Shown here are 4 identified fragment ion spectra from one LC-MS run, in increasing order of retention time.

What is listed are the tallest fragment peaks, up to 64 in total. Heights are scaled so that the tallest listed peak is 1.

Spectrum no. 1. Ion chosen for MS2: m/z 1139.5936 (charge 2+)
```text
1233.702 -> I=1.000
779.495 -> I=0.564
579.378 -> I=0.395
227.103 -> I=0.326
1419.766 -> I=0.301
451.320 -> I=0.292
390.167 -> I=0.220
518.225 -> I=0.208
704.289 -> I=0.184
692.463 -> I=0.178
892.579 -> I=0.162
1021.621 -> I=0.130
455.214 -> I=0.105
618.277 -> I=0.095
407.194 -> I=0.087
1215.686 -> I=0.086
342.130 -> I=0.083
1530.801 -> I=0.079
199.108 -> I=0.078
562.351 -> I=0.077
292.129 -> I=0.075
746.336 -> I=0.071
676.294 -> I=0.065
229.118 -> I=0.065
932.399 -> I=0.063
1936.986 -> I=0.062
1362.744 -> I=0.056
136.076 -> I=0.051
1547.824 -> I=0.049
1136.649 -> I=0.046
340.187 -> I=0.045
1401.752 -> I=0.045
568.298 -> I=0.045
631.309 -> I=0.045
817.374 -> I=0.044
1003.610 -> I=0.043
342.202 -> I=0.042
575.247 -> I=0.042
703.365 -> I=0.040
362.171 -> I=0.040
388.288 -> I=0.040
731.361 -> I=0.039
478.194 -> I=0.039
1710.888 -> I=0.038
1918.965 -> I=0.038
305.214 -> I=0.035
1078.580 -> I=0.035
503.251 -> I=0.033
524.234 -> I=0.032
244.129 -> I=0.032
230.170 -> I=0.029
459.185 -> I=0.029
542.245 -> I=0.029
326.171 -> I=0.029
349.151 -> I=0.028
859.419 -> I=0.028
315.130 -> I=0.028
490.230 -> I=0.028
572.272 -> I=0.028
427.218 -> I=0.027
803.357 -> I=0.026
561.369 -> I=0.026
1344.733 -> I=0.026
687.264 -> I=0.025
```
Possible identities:
1) IDLPEYQGEPDEISIQK(tmtpro) [very high, 99%]
Species: Rattus norvegicus
Identified fragments:
```text
1233.702 -> I=1.000 <y8>
779.495 -> I=0.564 <y4>
579.378 -> I=0.395 <y2>
227.103 -> I=0.326 <internal-PE>
1419.766 -> I=0.301 <y10>
451.320 -> I=0.292 <y1>
390.167 -> I=0.220 <internal-PEY>
518.225 -> I=0.208 <internal-PEYQ>
704.289 -> I=0.184 <internal-PEYQGE>
692.463 -> I=0.178 <y3>
892.579 -> I=0.162 <y5>
1021.621 -> I=0.130 <y6>
455.214 -> I=0.105 <internal-DLPE>
618.277 -> I=0.095 <unknown>
407.194 -> I=0.087 <unknown>
1215.686 -> I=0.086 <y8-H2O>
342.130 -> I=0.083 <internal-EPD>
1530.801 -> I=0.079 <y11-NH3>
199.108 -> I=0.078 <internal-PE-CO>
562.351 -> I=0.077 <y2-NH3>
292.129 -> I=0.075 <internal-YQ>
746.336 -> I=0.071 <unknown>
676.294 -> I=0.065 <unknown>
229.118 -> I=0.065 <b2>
932.399 -> I=0.063 <unknown>
1936.986 -> I=0.062 <y14>
1362.744 -> I=0.056 <y9>
136.076 -> I=0.051 <imm Y>
1547.824 -> I=0.049 <y11>
1136.649 -> I=0.046 <y7>
340.187 -> I=0.045 <internal-LPE>
1401.752 -> I=0.045 <y10-H2O>
568.298 -> I=0.045 <b5>
631.309 -> I=0.045 <unknown>
817.374 -> I=0.044 <unknown>
1003.610 -> I=0.043 <y6-H2O>
342.202 -> I=0.042 <b3>
575.247 -> I=0.042 <internal-PEYQG>
703.365 -> I=0.040 <a6>
362.171 -> I=0.040 <unknown>
388.288 -> I=0.040 <unknown>
731.361 -> I=0.039 <b6>
478.194 -> I=0.039 <internal-EYQG>
1710.888 -> I=0.038 <y12>
1918.965 -> I=0.038 <y14-H2O>
305.214 -> I=0.035 <cleaved tag>
1078.580 -> I=0.035 <unknown>
503.251 -> I=0.033 <internal-LPEY>
524.234 -> I=0.032 <unknown>
244.129 -> I=0.032 <unknown>
230.170 -> I=0.029 <unknown>
459.185 -> I=0.029 <unknown>
542.245 -> I=0.029 <internal-PDEIS>
326.171 -> I=0.029 <internal-DLP>
349.151 -> I=0.028 <internal-YQG>
859.419 -> I=0.028 <b7>
315.130 -> I=0.028 <internal-QGE>
490.230 -> I=0.028 <unknown>
572.272 -> I=0.028 <unknown>
427.218 -> I=0.027 <unknown>
803.357 -> I=0.026 <unknown>
561.369 -> I=0.026 <y2-H2O>
1344.733 -> I=0.026 <y9-H2O>
687.264 -> I=0.025 <unknown>
```

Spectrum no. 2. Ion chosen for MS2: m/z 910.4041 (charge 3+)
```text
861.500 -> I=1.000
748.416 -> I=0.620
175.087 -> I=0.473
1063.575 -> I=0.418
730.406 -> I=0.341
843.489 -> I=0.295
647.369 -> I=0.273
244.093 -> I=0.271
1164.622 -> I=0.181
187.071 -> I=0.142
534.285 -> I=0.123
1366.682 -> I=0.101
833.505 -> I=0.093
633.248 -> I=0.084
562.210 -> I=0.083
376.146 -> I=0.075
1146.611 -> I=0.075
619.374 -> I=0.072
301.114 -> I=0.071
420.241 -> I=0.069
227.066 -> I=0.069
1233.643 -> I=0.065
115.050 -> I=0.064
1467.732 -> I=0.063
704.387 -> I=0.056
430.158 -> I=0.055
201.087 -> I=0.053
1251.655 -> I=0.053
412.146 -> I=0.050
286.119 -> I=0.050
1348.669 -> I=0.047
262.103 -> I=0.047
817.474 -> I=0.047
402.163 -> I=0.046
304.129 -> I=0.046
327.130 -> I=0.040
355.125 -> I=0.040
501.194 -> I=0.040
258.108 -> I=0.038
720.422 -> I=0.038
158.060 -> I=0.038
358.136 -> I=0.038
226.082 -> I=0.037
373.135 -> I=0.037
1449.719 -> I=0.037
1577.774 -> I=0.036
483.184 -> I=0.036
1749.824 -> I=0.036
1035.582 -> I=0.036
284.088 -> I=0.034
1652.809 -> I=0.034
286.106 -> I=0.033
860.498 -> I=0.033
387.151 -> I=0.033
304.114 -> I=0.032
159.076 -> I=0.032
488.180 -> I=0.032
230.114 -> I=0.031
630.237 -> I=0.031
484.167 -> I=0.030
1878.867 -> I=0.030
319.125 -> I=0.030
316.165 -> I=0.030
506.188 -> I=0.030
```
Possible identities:
1) (tmtpro)-DNLTLW(ox)TSDTQGDEAEAGEGGEN [high, 90%]
Species: Rattus norvegicus
Identified fragments:
```text
861.500 -> I=1.000 <b5>
748.416 -> I=0.620 <b4>
175.087 -> I=0.473 <unknown>
1063.575 -> I=0.418 <b6>
730.406 -> I=0.341 <b4-H2O>
843.489 -> I=0.295 <b5-H2O>
647.369 -> I=0.273 <b3>
244.093 -> I=0.271 <y2-H2O>
1164.622 -> I=0.181 <b7>
187.071 -> I=0.142 <internal-GE>
534.285 -> I=0.123 <b2>
1366.682 -> I=0.101 <b9>
833.505 -> I=0.093 <a5>
633.248 -> I=0.084 <y7>
562.210 -> I=0.083 <y6>
376.146 -> I=0.075 <y4>
1146.611 -> I=0.075 <b7-H2O>
619.374 -> I=0.072 <a3>
301.114 -> I=0.071 <y3-H2O>
420.241 -> I=0.069 <b1>
227.066 -> I=0.069 <unknown>
1233.643 -> I=0.065 <b8-H2O>
115.050 -> I=0.064 <y1-H2O>
1467.732 -> I=0.063 <b10>
704.387 -> I=0.056 <unknown>
430.158 -> I=0.055 <internal-QGDE>
201.087 -> I=0.053 <internal-EA>
1251.655 -> I=0.053 <b8>
412.146 -> I=0.050 <unknown>
286.119 -> I=0.050 <internal-W(ox)T-H2O>
1348.669 -> I=0.047 <b9-H2O>
262.103 -> I=0.047 <y2>
817.474 -> I=0.047 <unknown>
402.163 -> I=0.046 <internal-DTQG>
304.129 -> I=0.046 <internal-W(ox)T>
327.130 -> I=0.040 <unknown>
355.125 -> I=0.040 <unknown>
501.194 -> I=0.040 <unknown>
258.108 -> I=0.038 <internal-EAG>
720.422 -> I=0.038 <a4>
158.060 -> I=0.038 <unknown>
358.136 -> I=0.038 <y4-H2O>
226.082 -> I=0.037 <unknown>
373.135 -> I=0.037 <internal-GDEA>
1449.719 -> I=0.037 <b10-H2O>
1577.774 -> I=0.036 <b11-H2O>
483.184 -> I=0.036 <unknown>
1749.824 -> I=0.036 <b13-H2O>
1035.582 -> I=0.036 <a6>
284.088 -> I=0.034 <unknown>
1652.809 -> I=0.034 <b12>
286.106 -> I=0.033 <unknown>
860.498 -> I=0.033 <unknown>
387.151 -> I=0.033 <internal-EAGE>
304.114 -> I=0.032 <internal-TSD>
159.076 -> I=0.032 <internal-GE-CO>
488.180 -> I=0.032 <unknown>
230.114 -> I=0.031 <internal-TQ>
630.237 -> I=0.031 <unknown>
484.167 -> I=0.030 <unknown>
1878.867 -> I=0.030 <b14-H2O>
319.125 -> I=0.030 <y3>
316.165 -> I=0.030 <internal-LW(ox)>
506.188 -> I=0.030 <internal-W(ox)TSD>
```

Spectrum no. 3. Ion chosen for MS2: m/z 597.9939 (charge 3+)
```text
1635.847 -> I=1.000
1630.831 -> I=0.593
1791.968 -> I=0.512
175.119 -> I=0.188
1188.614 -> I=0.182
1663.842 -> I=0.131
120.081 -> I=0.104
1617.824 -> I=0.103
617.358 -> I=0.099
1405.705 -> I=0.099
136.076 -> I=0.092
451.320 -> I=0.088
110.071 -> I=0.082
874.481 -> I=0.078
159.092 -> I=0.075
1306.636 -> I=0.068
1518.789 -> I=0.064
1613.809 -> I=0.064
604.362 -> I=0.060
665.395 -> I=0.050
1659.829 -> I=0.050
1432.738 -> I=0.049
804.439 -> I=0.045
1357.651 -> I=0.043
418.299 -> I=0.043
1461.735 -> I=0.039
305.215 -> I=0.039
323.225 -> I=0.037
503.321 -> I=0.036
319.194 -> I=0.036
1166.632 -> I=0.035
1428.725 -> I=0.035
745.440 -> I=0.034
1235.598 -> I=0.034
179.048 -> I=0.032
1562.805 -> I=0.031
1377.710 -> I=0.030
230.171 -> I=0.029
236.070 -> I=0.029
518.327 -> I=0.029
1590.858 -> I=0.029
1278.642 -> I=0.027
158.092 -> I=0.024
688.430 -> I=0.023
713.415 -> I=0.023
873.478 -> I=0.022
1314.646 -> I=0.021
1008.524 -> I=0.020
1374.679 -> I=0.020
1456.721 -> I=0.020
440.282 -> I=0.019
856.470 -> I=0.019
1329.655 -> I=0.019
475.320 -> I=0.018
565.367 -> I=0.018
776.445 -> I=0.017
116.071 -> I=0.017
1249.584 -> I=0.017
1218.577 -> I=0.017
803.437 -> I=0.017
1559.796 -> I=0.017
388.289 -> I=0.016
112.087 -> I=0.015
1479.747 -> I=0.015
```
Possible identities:
1) (tmtpro)-LGEYGFQNAVLVR and a sodium ion in place of a proton (+21.982 Da), position not fixed by the fragments [high, 90%]
Species: Rattus norvegicus
Identified fragments:
```text
1635.847 -> I=1.000 <unknown>
1630.831 -> I=0.593 <unknown>
1791.968 -> I=0.512 <p>
175.119 -> I=0.188 <y1>
1188.614 -> I=0.182 <unknown>
1663.842 -> I=0.131 <unknown>
120.081 -> I=0.104 <imm F>
1617.824 -> I=0.103 <unknown>
617.358 -> I=0.099 <unknown>
1405.705 -> I=0.099 <b10>
136.076 -> I=0.092 <imm Y>
451.320 -> I=0.088 <unknown>
110.071 -> I=0.082 <unknown>
874.481 -> I=0.078 <unknown>
159.092 -> I=0.075 <unknown>
1306.636 -> I=0.068 <b9>
1518.789 -> I=0.064 <b11>
1613.809 -> I=0.064 <unknown>
604.362 -> I=0.060 <unknown>
665.395 -> I=0.050 <unknown>
1659.829 -> I=0.050 <unknown>
1432.738 -> I=0.049 <unknown>
804.439 -> I=0.045 <unknown>
1357.651 -> I=0.043 <y12-NH3>
418.299 -> I=0.043 <b1>
1461.735 -> I=0.039 <unknown>
305.215 -> I=0.039 <cleaved tag>
323.225 -> I=0.037 <unknown>
503.321 -> I=0.036 <unknown>
319.194 -> I=0.036 <unknown>
1166.632 -> I=0.035 <y10>
1428.725 -> I=0.035 <unknown>
745.440 -> I=0.034 <unknown>
1235.598 -> I=0.034 <b8>
179.048 -> I=0.032 <unknown>
1562.805 -> I=0.031 <unknown>
1377.710 -> I=0.030 <a10>
230.171 -> I=0.029 <unknown>
236.070 -> I=0.029 <unknown>
518.327 -> I=0.029 <unknown>
1590.858 -> I=0.029 <unknown>
1278.642 -> I=0.027 <a9>
158.092 -> I=0.024 <y1-NH3>
688.430 -> I=0.023 <unknown>
713.415 -> I=0.023 <unknown>
873.478 -> I=0.022 <unknown>
1314.646 -> I=0.021 <unknown>
1008.524 -> I=0.020 <unknown>
1374.679 -> I=0.020 <y12>
1456.721 -> I=0.020 <unknown>
440.282 -> I=0.019 <unknown>
856.470 -> I=0.019 <unknown>
1329.655 -> I=0.019 <unknown>
475.320 -> I=0.018 <b2>
565.367 -> I=0.018 <unknown>
776.445 -> I=0.017 <unknown>
116.071 -> I=0.017 <unknown>
1249.584 -> I=0.017 <unknown>
1218.577 -> I=0.017 <b8-NH3>
803.437 -> I=0.017 <unknown>
1559.796 -> I=0.017 <unknown>
388.289 -> I=0.016 <unknown>
112.087 -> I=0.015 <imm R-NH3>
1479.747 -> I=0.015 <unknown>
```

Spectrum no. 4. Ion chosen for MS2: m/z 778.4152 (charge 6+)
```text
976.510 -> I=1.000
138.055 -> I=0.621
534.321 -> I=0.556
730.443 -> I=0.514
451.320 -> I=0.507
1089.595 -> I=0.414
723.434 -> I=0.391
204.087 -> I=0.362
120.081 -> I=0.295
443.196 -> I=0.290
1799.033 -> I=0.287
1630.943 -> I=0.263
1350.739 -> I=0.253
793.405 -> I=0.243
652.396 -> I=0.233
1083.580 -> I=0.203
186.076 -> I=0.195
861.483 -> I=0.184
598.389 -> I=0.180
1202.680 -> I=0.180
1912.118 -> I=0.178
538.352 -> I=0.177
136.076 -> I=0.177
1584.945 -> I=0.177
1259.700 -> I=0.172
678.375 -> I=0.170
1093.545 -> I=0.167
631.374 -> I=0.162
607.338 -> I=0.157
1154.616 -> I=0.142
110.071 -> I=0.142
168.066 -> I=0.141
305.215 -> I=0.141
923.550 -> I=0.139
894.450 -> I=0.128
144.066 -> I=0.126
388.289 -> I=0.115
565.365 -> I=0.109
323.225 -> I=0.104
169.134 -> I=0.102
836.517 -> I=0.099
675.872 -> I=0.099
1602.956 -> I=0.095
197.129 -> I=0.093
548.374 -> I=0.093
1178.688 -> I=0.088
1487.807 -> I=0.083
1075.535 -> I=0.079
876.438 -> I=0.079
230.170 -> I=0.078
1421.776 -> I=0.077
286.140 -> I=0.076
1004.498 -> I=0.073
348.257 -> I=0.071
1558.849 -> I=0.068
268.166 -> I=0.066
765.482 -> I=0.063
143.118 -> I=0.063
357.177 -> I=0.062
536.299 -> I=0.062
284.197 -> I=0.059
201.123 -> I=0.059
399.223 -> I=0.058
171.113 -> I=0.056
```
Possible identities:
1) (tmtpro)-SGSAADTQAVADAVTYQLGFHSIELNEPPLVHTAASLFK(tmtpro) at M+1 [high, 90%]
Identified fragments:
```text
976.510 -> I=1.000 <unknown>
138.055 -> I=0.621 <unknown>
534.321 -> I=0.556 <unknown>
730.443 -> I=0.514 <unknown>
451.320 -> I=0.507 <y1>
1089.595 -> I=0.414 <unknown>
723.434 -> I=0.391 <unknown>
204.087 -> I=0.362 <unknown>
120.081 -> I=0.295 <imm F>
443.196 -> I=0.290 <unknown>
1799.033 -> I=0.287 <unknown>
1630.943 -> I=0.263 <unknown>
1350.739 -> I=0.253 <unknown>
793.405 -> I=0.243 <b6>
652.396 -> I=0.233 <unknown>
1083.580 -> I=0.203 <unknown>
186.076 -> I=0.195 <unknown>
861.483 -> I=0.184 <unknown>
598.389 -> I=0.180 <y2>
1202.680 -> I=0.180 <unknown>
1912.118 -> I=0.178 <unknown>
538.352 -> I=0.177 <unknown>
136.076 -> I=0.177 <imm Y>
1584.945 -> I=0.177 <y12>
1259.700 -> I=0.172 <unknown>
678.375 -> I=0.170 <b5>
1093.545 -> I=0.167 <b9>
631.374 -> I=0.162 <unknown>
607.338 -> I=0.157 <b4>
1154.616 -> I=0.142 <unknown>
110.071 -> I=0.142 <imm H>
168.066 -> I=0.141 <unknown>
305.215 -> I=0.141 <cleaved tag>
923.550 -> I=0.139 <y6-NH3>
894.450 -> I=0.128 <b7>
144.066 -> I=0.126 <unknown>
388.289 -> I=0.115 <unknown>
565.365 -> I=0.109 <unknown>
323.225 -> I=0.104 <unknown>
169.134 -> I=0.102 <unknown>
836.517 -> I=0.099 <unknown>
675.872 -> I=0.099 <unknown>
1602.956 -> I=0.095 <unknown>
197.129 -> I=0.093 <unknown>
548.374 -> I=0.093 <unknown>
1178.688 -> I=0.088 <y8>
1487.807 -> I=0.083 <unknown>
1075.535 -> I=0.079 <b9-H2O>
876.438 -> I=0.079 <b7-H2O>
230.170 -> I=0.078 <unknown>
1421.776 -> I=0.077 <unknown>
286.140 -> I=0.076 <internal-VAD>
1004.498 -> I=0.073 <b8-H2O>
348.257 -> I=0.071 <unknown>
1558.849 -> I=0.068 <y25++>
268.166 -> I=0.066 <unknown>
765.482 -> I=0.063 <unknown>
143.118 -> I=0.063 <unknown>
357.177 -> I=0.062 <internal-ELN>
536.299 -> I=0.062 <b3>
284.197 -> I=0.059 <unknown>
201.123 -> I=0.059 <unknown>
399.223 -> I=0.058 <unknown>
171.113 -> I=0.056 <unknown>
```

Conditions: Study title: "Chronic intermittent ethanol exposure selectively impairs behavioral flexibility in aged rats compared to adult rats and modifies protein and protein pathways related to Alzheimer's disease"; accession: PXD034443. Sampled organism(s): Rattus norvegicus. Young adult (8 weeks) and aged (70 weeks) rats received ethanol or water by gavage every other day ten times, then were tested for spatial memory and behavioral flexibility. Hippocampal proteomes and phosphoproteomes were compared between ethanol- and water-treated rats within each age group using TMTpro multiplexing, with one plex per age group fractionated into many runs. Protein digestion was performed with trypsin. Instrument for these spectra: Q Exactive HF.